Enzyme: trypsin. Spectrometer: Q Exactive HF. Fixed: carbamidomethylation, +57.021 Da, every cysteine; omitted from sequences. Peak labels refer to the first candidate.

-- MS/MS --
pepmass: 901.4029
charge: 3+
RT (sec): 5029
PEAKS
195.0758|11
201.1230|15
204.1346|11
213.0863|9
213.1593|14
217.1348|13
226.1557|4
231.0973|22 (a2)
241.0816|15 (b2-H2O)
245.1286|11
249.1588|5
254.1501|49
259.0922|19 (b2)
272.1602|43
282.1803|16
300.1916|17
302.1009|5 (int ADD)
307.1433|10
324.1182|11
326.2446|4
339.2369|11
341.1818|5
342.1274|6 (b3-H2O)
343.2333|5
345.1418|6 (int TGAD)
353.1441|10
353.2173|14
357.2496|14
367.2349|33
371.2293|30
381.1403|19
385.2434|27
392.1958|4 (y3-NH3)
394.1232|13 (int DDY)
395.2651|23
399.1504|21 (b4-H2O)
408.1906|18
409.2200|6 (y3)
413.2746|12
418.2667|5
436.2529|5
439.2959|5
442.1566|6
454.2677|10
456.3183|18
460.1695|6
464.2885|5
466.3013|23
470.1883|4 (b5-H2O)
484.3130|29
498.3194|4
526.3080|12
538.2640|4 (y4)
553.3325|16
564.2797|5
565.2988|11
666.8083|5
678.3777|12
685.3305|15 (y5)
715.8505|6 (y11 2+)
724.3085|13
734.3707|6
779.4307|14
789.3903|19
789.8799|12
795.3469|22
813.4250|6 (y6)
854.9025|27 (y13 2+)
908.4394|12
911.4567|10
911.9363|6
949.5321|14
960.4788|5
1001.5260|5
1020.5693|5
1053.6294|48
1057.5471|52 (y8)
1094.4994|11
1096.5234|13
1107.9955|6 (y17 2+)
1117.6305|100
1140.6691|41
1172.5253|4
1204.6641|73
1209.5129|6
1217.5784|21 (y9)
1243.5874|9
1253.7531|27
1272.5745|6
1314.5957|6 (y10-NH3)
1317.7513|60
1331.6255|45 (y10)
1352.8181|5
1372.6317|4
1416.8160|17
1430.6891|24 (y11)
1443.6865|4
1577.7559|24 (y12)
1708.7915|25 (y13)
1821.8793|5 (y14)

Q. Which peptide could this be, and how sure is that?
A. {"EETGADDYIMFVNCPFKFEFSR": "almost certain"}

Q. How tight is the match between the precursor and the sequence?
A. The theoretical value, m/z 901.4016, yields a relative error of +1.5 ppm.

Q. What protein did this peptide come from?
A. Uncharacterized protein (DPMN_187041, A0A9D4I8P9), residues 341 to 362.